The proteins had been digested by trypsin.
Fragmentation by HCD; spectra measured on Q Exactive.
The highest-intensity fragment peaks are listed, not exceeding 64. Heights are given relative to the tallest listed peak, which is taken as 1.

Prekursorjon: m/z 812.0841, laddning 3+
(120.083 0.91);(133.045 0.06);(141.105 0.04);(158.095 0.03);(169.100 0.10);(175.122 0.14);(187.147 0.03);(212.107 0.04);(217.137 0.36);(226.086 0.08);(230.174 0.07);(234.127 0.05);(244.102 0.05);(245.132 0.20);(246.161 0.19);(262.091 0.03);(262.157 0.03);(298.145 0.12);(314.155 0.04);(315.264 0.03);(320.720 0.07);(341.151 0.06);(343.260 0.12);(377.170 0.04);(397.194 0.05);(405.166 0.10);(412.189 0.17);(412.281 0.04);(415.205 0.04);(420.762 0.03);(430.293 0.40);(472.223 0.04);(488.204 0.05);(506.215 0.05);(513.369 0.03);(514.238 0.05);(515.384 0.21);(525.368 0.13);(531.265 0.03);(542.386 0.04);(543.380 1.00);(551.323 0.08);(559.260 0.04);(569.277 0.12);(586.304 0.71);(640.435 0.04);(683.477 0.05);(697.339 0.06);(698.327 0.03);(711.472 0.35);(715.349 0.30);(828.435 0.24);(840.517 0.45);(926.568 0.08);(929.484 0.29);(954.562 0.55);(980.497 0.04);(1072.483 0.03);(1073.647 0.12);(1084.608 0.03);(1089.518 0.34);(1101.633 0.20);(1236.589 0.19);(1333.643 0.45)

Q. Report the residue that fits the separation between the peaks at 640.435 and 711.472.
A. Gap: 71.037 | Match: alanine (A) | Residue mass: 71.037

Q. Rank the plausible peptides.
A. (+229.16)-LSIPAENFPFC(+57.02)TIEPNEAR (prob. 90%)

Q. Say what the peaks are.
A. 543.380 is b3+, 120.083 is F immonium, 586.304 is y5+, 954.562 is b7+, 1333.643 is y11+, 840.517 is b6+, 430.293 is b2+, 217.137 is int FP-CO, 711.472 is b5+, 1089.518 is y9+, 715.349 is y6+, 929.484 is y8+, 828.435 is y7+, 515.384 is a3+, 1101.633 is b8+, 245.132 is int FP, 1236.589 is y10+, 246.161 is y2+, 412.189 is int PAEN, 175.122 is y1+, 525.368 is b3-H2O+, 343.260 is b1+, 298.145 is int PAE, 569.277 is y5-NH3+, 1073.647 is a8+, 169.100 is int PA, 405.166 is int PFC(+57.02), 226.086 is int EN-H2O, 926.568 is a7+, 230.174 is cleaved tag, 133.045 is C(cam) immonium, 341.151 is int EPN, 697.339 is y6-H2O+, 244.102 is int EN, 506.215 is int PFC(+57.02)T, 683.477 is a5+, 141.105 is int PA-CO, 212.107 is int PN, 559.260 is int PAENF, 412.281 is b2-H2O+, 472.223 is y4-NH3+, 640.435 is b4+, 698.327 is y6-NH3+, 262.091 is int C(+57.02)T, 315.264 is a1+, 1072.483 is y9-NH3+, 1084.608 is b8-NH3+, 158.095 is y1-NH3+